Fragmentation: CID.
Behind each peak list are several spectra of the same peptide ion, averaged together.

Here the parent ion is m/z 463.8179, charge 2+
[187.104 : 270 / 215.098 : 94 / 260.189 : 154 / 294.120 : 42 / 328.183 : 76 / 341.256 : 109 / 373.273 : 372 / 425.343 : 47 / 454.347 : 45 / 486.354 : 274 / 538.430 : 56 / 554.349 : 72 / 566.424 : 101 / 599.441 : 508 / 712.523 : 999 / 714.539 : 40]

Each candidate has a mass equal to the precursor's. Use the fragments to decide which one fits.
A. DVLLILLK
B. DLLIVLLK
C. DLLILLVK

Option A. Matched fragment ions of the b and y series: 8 for A, 3 for B and 0 for C.

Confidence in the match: 0.99
Peaks accounted for: 187.104 is a2; 215.098 is b2; 260.189 is y2; 328.183 is b3; 373.273 is y3; 486.354 is y4; 554.349 is b5; 599.441 is y5; 712.523 is y6